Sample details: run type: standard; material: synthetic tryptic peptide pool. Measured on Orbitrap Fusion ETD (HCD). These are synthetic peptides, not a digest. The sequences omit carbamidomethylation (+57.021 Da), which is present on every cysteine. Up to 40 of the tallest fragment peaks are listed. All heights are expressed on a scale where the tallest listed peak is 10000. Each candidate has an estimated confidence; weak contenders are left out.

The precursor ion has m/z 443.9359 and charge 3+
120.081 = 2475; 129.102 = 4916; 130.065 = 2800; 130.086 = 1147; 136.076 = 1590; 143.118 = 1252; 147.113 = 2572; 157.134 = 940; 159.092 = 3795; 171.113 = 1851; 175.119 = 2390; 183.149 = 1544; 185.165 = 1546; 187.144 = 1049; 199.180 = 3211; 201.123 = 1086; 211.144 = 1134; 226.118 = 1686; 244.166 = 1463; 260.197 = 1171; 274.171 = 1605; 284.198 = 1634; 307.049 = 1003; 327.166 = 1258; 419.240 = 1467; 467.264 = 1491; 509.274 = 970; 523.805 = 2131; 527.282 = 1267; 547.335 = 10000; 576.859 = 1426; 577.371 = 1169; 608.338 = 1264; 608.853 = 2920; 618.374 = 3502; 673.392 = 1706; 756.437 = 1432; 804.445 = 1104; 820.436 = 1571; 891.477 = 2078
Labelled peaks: 147.113 y1 +K | 260.197 y2 +I | 673.392 y5 +QER | 820.436 y6 +M[+15.9949] | 467.264 y7^2 +I | 523.805 y8^2 +L | 608.853 y10^2 +GL | 171.113 b2 +LG | 284.198 b3 +L | 129.102 y1-18 | 130.086 y1-17 | 756.437 y6-64 | 576.859 y10-64^2 | 143.118 a2
Ranking:
* LGLLIM[+15.9949]QERIK (very strong, 99%)
Mods: oxidation on M6; Formula: C59H108N16O16S; Bond coverage: 8 of 10; Specificity: one end was not made by the enzyme